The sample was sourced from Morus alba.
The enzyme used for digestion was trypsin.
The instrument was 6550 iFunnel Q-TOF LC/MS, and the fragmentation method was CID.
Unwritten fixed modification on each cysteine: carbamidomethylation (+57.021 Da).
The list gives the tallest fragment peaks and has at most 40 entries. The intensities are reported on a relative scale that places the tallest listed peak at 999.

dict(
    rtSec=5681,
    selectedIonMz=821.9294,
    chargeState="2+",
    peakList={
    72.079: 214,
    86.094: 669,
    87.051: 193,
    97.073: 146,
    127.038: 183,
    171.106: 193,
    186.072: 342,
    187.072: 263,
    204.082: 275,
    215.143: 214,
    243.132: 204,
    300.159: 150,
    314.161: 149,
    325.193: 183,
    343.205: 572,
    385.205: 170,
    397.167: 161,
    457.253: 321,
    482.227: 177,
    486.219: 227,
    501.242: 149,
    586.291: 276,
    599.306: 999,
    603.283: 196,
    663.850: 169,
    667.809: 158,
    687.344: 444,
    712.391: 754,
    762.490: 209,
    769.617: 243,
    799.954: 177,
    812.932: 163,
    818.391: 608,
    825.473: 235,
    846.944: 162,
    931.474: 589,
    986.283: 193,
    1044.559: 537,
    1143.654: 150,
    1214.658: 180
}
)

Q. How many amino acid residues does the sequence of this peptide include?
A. 15 residues long.

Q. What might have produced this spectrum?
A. DAIEAVLLMTENPAR
Confidence: 99%

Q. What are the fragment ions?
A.
- y3, 343.205
- y4, 457.253
- y5, 586.291
- y6, 687.344
- y7, 818.391
- y8, 931.474
- y9, 1044.559
- y11, 1214.658
- b2, 187.072
- b3, 300.159
- b6, 599.306
- b7, 712.391
- b8, 825.473
- y12-17(2+), 663.850
- b5-18, 482.227
- precursor-18(2+), 812.932

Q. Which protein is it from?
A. UDP-glucuronate decarboxylase (L484_014097, W9RBY6, Morus notabilis), residues 266 to 280.

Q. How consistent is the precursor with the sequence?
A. The error is +2.8 ppm relative to the theoretical m/z of 821.9271.

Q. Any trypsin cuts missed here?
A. The peptide contains none.

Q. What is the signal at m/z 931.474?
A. Assignment for m/z 931.474: y8, i.e. the last 8 residues (LMTENPAR), charge 1+.